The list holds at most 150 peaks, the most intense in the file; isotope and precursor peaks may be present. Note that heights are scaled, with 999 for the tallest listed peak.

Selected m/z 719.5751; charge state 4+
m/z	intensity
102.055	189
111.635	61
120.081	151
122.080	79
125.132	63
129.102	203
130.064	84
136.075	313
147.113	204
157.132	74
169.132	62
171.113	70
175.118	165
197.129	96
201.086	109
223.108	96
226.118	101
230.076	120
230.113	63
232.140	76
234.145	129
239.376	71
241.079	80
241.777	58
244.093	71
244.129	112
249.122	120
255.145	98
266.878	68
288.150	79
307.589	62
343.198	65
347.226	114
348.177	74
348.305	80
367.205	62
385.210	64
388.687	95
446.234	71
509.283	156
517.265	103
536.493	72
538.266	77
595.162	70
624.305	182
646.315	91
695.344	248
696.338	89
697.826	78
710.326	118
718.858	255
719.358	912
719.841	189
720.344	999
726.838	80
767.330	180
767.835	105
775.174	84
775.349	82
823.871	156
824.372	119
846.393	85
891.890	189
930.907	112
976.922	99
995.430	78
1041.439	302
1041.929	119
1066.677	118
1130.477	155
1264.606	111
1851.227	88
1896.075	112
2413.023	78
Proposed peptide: DKVGEVEEEDVIDGHADDEVADGPAHK
Assignment confidence: secure, 99%
Other possibilities: n/a
Elemental formula: C119H183N33O50; Intensity explained: 31%; Bond coverage: 13 of 26; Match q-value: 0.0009; Neutral mass: 2874.271 Da; Residues the ladder does not order: D1-K2, G4-E8, D13-D18, G23-H26
Peak assignments: y1 147.113 | y5 509.283 | y5^2+ 255.145 | y6 624.305 | y7 695.344 | y7^2+ 348.177 | y15^2+ 767.330 | y16^2+ 823.871 | y18^2+ 930.907 | y19^2+ 995.430 | b2 244.129 | b3 343.198 | b10 1130.477 | b18^2+ 976.922 | b19^2+ 1041.439 | y1-H2O 129.102 | b2-H2O 226.118 | internal ADG 244.093 | internal VGEV 385.210 | imm. E 102.055 | y15^2+ isotope 767.835 | y16^2+ isotope 824.372

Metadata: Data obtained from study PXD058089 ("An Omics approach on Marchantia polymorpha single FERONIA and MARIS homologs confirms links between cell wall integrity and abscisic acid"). Species: Marchantia polymorpha. Conditions of this sample: run type: fraction series; material: thallus with rhizoids; pooled conditions: Tak-1, Tak-2, Mpfer-1, Mpmri-1; extract: strong cation exchange fractionation; fraction: SCX fraction 6. Proteins were subjected to digestion with trypsin. Peptides were fragmented with HCD and the spectra were recorded on Q Exactive Plus.